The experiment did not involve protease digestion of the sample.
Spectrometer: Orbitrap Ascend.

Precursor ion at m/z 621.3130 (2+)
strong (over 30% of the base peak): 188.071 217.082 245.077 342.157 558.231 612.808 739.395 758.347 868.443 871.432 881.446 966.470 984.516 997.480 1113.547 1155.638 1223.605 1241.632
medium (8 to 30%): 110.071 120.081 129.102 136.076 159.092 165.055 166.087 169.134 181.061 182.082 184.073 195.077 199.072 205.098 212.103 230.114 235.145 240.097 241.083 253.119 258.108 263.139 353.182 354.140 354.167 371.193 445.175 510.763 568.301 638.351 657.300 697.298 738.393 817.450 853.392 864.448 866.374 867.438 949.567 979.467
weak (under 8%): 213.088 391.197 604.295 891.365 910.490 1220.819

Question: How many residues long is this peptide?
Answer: A total of 10 residues.

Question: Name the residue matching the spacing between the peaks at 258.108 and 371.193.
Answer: Gap 113.085: leucine or isoleucine (L/I), residue mass 113.084.

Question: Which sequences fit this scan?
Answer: QELLTVSEHW
Match confidence: high

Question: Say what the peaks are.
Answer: [(110.071, "Imm-H"), (159.092, "Imm-W"), (205.098, "y1"), (230.114, "a2"), (240.097, "b2-H2O"), (241.083, "b2-NH3"), (258.108, "b2"), (342.157, "y2"), (353.182, "b3-H2O"), (354.140, "int. SEH"), (354.167, "b3-NH3"), (371.193, "b3"), (558.231, "y4"), (568.301, "b5-NH3"), (657.300, "y5"), (758.347, "y6"), (871.432, "y7"), (984.516, "y8")]

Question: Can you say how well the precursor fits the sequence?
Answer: Calculated m/z: 621.3117; error: +2.1 ppm.

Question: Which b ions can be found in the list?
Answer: b2 and b3.